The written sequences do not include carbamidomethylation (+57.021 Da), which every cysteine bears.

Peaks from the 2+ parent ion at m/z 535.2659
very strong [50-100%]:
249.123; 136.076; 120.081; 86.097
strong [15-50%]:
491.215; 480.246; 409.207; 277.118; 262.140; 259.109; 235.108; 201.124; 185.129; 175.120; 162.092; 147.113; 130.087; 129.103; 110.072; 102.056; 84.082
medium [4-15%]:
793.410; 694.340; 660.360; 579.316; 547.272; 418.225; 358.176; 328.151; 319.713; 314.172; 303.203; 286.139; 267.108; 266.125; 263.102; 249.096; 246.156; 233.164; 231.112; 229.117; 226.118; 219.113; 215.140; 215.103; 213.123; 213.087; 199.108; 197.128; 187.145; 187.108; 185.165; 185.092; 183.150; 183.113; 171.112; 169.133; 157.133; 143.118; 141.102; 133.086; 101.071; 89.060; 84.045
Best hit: (+26)-YSVDVAFDK [probable]
Monoisotopic mass: 1068.5128 Da | Mass error: +4.2 ppm | Backbone bonds with an ion: 7 of 8 | Protein: Large ribosomal subunit protein eL27 (rpl-27, P91914) | Residues: 85-93 | Measured neutral mass: 1068.517 Da
Annotated peaks: 84.08: immonium K-NH3; 120.08: immonium F; 129.10: y1-H2O; 130.09: y1-NH3; 136.08: immonium Y; 143.12: internal VA-CO; 147.11: y1; 162.09: a1; 171.11: internal VA; 187.11: internal SV; 215.10: internal VD; 219.11: internal AF; 235.11: internal FD-CO; 249.12: a2; 259.11: b2-H2O; 262.14: y2; 263.10: internal FD; 277.12: b2; 286.14: internal DVA; 314.17: internal VDV; 358.18: b3-H2O; 409.21: y3; 480.25: y4; 491.22: b4; 579.32: y5; 694.34: y6; 793.41: y7

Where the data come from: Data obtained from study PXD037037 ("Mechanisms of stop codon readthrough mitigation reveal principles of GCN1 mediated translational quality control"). Species listed for the study: Caenorhabditis elegans and Homo sapiens. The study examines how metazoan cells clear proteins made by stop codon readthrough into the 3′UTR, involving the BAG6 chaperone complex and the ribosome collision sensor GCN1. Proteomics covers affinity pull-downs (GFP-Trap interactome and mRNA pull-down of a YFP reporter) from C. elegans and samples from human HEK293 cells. Digestion was done with trypsin. Note that the data were acquired on Q Exactive HF with HCD fragmentation.